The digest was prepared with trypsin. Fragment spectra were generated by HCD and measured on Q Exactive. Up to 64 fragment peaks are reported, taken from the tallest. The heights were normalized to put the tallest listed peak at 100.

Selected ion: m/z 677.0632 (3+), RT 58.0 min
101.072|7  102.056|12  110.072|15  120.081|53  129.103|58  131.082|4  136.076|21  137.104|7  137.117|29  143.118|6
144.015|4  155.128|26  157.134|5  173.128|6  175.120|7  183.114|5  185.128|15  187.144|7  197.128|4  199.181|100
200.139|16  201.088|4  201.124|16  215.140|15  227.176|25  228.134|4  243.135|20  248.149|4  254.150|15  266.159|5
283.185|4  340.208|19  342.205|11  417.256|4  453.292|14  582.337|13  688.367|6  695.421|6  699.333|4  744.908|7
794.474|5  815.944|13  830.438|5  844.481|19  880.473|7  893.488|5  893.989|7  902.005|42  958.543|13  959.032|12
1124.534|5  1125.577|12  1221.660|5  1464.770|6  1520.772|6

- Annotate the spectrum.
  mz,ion
155.128,y1
283.185,y2
340.208,y3
453.292,y4
582.337,y5
695.421,y6
794.474,y7
844.481,y15^2
902.005,y16^2
958.543,y17^2
227.176,b2
342.205,b3
137.117,y1-18
266.159,y2-17
893.488,b8-17
199.181,a2
173.128,SL-28 internal
183.114,SL-18 internal
187.144,LT-28 internal
197.128,LT-18 internal
201.124,SL internal
215.140,LT internal
243.135,IE internal
101.072,immonium Q
102.056,immonium E

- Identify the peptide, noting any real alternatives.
  IIDTSLTR[Label:13C(6)15N(4)]DPLVIELGQK[Label:13C(6)15N(2)] (0.99)

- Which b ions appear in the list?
  b2 and b3.

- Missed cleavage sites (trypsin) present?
  No.